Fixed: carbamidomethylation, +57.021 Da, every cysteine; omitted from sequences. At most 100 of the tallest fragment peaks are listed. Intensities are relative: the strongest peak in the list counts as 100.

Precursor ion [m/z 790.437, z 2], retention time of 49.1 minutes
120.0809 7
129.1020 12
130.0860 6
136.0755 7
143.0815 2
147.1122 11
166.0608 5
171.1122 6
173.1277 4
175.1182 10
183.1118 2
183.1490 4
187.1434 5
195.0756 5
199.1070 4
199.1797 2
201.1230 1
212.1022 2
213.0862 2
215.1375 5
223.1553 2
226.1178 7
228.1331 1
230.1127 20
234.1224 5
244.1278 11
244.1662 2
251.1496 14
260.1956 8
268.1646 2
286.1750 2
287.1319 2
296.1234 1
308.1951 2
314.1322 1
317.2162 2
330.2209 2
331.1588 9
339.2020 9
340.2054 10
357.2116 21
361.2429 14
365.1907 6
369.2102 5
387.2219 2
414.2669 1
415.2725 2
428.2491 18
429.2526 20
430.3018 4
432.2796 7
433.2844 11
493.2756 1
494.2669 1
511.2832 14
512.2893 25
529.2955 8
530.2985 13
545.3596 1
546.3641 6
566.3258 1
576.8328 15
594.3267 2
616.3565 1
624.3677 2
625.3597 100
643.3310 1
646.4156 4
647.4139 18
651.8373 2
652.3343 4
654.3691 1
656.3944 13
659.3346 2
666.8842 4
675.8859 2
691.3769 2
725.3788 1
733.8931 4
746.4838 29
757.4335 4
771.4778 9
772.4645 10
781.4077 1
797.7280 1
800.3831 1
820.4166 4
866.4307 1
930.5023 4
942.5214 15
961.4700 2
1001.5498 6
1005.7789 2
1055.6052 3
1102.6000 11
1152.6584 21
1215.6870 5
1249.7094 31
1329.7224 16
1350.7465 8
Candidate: TQTPPLGQTPQ[+0.9840]LGLK (prob. 99%)
Mods: deamidation on Q11
Molecular formula: C70H118N18O23
Cleavages seen: 10 of 14
Species: Homo sapiens
Residues the ladder does not order: T1-Q2, G7-T9, P10-Q11
Fragment annotation:
147.1122,y1
260.1956,y2
317.2162,y3
430.3018,y4
656.3944,y6
942.5214,y9
1055.6052,y10
1152.6584,y11
576.8328,y11(2+)
1249.7094,y12
625.3597,y12(2+)
1350.7465,y13
675.8859,y13(2+)
230.1127,b2
331.1588,b3
129.1020,y1-18
130.0860,y1-17
616.3565,y12-18(2+)
212.1022,b2-18
213.0862,b2-17
314.1322,b3-17
268.1646,internal PLG
287.1319,internal GQT
308.1951,internal PPL
493.2756,internal PPLGQ

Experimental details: The origin of the sample is Homo sapiens. The enzyme used for digestion was trypsin. Dissociation method: HCD.